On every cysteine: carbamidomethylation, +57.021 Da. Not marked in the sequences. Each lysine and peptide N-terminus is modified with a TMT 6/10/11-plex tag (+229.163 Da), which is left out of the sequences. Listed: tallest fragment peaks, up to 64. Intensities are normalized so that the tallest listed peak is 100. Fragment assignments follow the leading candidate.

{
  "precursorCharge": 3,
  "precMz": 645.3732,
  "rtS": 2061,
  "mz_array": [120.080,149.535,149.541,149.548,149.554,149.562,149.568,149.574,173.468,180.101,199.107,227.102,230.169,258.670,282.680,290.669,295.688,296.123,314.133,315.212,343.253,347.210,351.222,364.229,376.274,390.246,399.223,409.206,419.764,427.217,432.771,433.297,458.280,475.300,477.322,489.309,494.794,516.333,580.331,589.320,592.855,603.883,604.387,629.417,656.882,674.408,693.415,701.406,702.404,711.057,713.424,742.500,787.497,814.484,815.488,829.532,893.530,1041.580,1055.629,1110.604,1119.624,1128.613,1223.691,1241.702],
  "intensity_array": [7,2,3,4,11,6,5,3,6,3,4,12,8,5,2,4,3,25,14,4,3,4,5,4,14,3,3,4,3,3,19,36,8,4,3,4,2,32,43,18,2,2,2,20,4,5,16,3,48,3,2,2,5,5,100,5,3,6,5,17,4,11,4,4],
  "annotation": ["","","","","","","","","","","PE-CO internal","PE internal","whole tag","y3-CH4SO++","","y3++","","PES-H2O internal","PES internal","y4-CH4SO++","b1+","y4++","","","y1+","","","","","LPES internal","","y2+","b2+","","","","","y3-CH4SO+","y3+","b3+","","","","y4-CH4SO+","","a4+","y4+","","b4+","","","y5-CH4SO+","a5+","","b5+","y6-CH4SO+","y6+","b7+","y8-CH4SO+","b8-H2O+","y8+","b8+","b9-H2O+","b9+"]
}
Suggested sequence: IDMILPESLIM(+15.99)GK
Estimated probability: 0.99
Mods: oxidation on M11 | Molecular formula: C81[13C]8H154N16[15N]2O24S2 | Calculated monoisotopic mass: 1933.1034 Da | Precursor mass error: -2.9 ppm | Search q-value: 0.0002 | Source protein: Tyrosine--tRNA ligase (CTHT_0059090, G0SD63) | Location: 449-461 | Protein's organism: Chaetomium thermophilum | Residues the ladder does not order: P6-E7

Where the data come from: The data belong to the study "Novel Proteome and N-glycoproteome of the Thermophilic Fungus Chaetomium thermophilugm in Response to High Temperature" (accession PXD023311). Sampled organism(s): Thermochaetoides thermophila. Digest: trypsin. These are HCD spectra acquired on Q Exactive Plus.